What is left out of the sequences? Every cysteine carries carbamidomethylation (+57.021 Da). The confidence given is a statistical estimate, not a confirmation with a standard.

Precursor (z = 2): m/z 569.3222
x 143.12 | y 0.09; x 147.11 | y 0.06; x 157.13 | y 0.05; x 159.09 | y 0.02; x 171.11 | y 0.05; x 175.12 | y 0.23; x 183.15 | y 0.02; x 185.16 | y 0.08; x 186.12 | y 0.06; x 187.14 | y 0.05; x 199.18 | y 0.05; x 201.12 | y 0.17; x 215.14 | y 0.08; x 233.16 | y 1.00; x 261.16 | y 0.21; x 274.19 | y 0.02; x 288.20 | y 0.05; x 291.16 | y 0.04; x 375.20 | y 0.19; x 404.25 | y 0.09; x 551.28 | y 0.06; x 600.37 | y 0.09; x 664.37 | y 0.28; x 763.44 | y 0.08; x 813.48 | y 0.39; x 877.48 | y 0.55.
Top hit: FINVLM(ox)LSGK
Confidence: confident, 99%
Mods: oxidation on M6; Molecular formula: C52H88N12O14S; Backbone bonds with an ion: 7 of 9; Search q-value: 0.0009; Precursor neutral mass: 1136.630 Da; Residues the ladder does not order: F1-I2, S8-G9
Peak labels: 233.16: a2 | 877.48: y8 | 813.48: y8-CH4SO | 664.37: y6 | 261.16: b2 | 375.20: b3 | 201.12: int(LS) | 600.37: y6-CH4SO | 404.25: y4 | 763.44: y7 | 147.11: y1 | 186.12: y2-H2O | 551.28: y5 | 291.16: y3

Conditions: Proteolysis was carried out with trypsin. Acquisition instrument: Q Exactive HF.